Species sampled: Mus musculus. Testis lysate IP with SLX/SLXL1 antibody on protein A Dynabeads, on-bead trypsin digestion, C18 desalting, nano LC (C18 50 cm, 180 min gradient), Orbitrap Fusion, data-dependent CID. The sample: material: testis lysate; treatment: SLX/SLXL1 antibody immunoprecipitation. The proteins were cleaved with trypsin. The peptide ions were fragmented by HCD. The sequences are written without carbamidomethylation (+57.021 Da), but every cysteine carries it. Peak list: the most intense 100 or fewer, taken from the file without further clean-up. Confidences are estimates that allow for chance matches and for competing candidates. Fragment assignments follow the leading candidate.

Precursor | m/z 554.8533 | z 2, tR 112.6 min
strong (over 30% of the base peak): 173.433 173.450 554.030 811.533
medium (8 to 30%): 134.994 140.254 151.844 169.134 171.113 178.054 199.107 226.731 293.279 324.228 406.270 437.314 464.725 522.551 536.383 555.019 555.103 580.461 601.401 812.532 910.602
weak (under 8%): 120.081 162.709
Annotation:
ion	m/z
y(7)	811.53
y(7) 2+	406.27
y(8)	910.60
b(2)	199.11
a(2)	171.11
int PLL	324.23
int PLLL	437.31
int PLLLV	536.38
y(7) 13C	812.53
Proposed peptide: TPVPLLLVEK
Match confidence: 90%
Modifications: none
Formula: C53H93N11O14
Monoisotopic mass: 1107.6903 Da
Precursor error: +1.5 ppm
Share of listed intensity explained: 47%
Cleavages seen: 2 of 9
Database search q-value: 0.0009
Protein: MYCBP-associated protein (Mycbpap, Q5SUV2)
Neutral mass: 1107.692 Da
Order not shown by the fragments: T1-P2, P4-K10